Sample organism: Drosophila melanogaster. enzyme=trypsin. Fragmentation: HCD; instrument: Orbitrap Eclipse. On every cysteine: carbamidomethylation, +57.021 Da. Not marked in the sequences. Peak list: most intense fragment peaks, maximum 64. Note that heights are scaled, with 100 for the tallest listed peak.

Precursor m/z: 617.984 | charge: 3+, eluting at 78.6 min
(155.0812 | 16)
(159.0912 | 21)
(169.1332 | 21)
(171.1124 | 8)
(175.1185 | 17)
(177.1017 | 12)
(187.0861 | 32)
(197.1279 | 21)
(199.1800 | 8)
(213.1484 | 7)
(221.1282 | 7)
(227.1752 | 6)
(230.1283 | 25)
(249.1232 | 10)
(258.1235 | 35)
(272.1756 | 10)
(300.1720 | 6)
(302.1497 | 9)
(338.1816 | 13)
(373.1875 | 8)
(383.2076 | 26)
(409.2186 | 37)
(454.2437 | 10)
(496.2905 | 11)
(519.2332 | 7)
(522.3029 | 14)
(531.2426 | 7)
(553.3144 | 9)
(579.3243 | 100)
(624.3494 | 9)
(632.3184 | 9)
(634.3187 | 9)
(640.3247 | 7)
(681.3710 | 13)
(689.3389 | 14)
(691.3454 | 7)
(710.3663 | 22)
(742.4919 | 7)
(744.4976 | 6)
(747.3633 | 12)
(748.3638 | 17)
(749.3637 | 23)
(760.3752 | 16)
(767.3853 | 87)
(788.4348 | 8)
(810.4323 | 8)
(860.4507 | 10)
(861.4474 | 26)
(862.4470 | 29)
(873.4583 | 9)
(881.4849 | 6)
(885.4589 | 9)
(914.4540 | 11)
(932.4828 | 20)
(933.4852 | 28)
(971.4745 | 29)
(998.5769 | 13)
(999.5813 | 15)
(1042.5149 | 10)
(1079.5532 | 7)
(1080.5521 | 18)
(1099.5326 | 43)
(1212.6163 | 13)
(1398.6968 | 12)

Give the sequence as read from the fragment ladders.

The precursor at m/z 617.984 with charge 3+ has a neutral mass of 1850.930 Da.

y-ion series, C-terminus onward, starting at 19.018 (water plus a proton):
y1 175.1185: +156.1007 = R
y2 338.1816: +163.0631 = Y
y3 409.2186: +71.0370 = A
y4 522.3029: +113.0843 = L/I
y5 579.3243: +57.0214 = G
y6 710.3663: +131.0420 = M
y7 767.3853: +57.0190 = G
y8 914.4540: +147.0687 = F
y9 971.4745: +57.0205 = G
y10 1042.5149: +71.0404 = A
y11 1099.5326: +57.0177 = G
y12 1212.6163: +113.0837 = L/I
y13 1398.6968: +186.0805 = W
Whole peptide (MH+) minus the last y ion: 453.24 = an open gap

b ladder (N-terminus first), start = proton (1.007):
b2 258.1235: +257.1162 = possibly A + W, or E + Q (order not shown)
b4 454.2437: +196.1202 = possibly P + V (order not shown)
b5 640.3247: +186.0810 = W
b7 810.4323: +170.1076 = possibly A + V, or G + L/I (order not shown)

These singly charged ions give only part of the sequence: <gap 257.1162><gap 196.1202>WLGAGFGMGLAYR. L is written for L/I.

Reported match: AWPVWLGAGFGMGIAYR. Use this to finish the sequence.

257.1162 Da is AW, whose residues add up to 257.116.
196.1202 Da is PV, whose residues add up to 196.121.
The whole peptide comes to 1850.929 Da, against 1850.930 measured.

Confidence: firm, 99%
Fragment assignments: 175.1185 -> y(1), 338.1816 -> y(2), 409.2186 -> y(3), 522.3029 -> y(4), 579.3243 -> y(5), 710.3663 -> y(6), 767.3853 -> y(7), 914.4540 -> y(8), 971.4745 -> y(9), 1042.5149 -> y(10), 1099.5326 -> y(11), 1212.6163 -> y(12), 1398.6968 -> y(13), 258.1235 -> b(2), 454.2437 -> b(4), 640.3247 -> b(5), 810.4323 -> b(7), 691.3454 -> y(13)-NH3^2, 230.1283 -> a(2), 169.1332 -> internal-PV-CO, 171.1124 -> internal-LG, 197.1279 -> internal-PV, 272.1756 -> internal-WL-CO, 300.1720 -> internal-WL, 373.1875 -> internal-MGIA, 383.2076 -> internal-WPV, 496.2905 -> internal-PVWL, 553.3144 -> internal-PVWLG, 624.3494 -> internal-PVWLGA, 159.0912 -> imm W